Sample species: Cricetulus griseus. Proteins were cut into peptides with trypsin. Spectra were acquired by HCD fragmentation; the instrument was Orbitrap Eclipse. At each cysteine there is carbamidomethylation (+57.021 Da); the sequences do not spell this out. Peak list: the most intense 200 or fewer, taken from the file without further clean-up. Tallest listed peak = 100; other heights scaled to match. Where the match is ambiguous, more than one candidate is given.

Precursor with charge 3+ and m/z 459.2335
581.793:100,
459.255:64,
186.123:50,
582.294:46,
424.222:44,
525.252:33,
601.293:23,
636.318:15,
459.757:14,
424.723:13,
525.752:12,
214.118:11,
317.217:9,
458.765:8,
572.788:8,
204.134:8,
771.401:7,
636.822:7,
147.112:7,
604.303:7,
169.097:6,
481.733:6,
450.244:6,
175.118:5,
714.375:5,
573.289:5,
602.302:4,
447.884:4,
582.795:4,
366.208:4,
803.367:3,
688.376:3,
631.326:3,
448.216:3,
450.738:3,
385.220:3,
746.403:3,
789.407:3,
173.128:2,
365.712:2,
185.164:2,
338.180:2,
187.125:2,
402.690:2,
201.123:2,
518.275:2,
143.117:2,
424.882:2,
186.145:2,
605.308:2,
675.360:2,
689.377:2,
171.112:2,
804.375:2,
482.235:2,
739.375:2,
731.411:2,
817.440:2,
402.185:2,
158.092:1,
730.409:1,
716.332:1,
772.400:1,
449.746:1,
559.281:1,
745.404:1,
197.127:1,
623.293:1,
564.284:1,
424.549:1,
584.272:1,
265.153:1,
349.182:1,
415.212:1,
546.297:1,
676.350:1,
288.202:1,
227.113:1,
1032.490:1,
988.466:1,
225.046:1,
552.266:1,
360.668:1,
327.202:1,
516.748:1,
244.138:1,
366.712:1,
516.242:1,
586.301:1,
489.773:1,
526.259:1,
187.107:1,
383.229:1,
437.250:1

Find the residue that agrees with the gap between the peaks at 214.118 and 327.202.
Gap: 113.084 | Match: leucine or isoleucine (L/I) | Residue mass: 113.084

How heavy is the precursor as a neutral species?
1374.679 Da, where the mass equals 3 times (m/z − 1.00728).

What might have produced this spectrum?
1) NVLSDSRPASSSR (99%)

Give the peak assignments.
175.118 y1 | 349.182 y3 | 604.303 y6 | 424.222 y8^2 | 481.733 y9^2 | 525.252 y10^2 | 581.793 y11^2 | 631.326 y12^2 | 214.118 b2 | 327.202 b3 | 601.293 b12^2 | 158.092 y1-NH3 | 244.138 y2-H2O | 415.212 y8-H2O^2 | 516.242 y10-H2O^2 | 572.788 y11-H2O^2 | 186.123 a2 | 169.097 internal PA | 173.128 internal LS-CO | 201.123 internal LS | 187.125 a2+i | 424.723 y8^2+i | 482.235 y9^2+i | 516.748 y10-H2O^2+i | 525.752 y10^2+i | 573.289 y11-H2O^2+i | 582.294 y11^2+i | 582.795 y11^2+2i | 605.308 y6+i

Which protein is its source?
Coronin (Coro1b, G3I3Z5), residues 410 to 422.

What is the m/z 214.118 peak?
What appears at m/z 214.118 is b2, namely the first 2 residues (NV), charge 1+.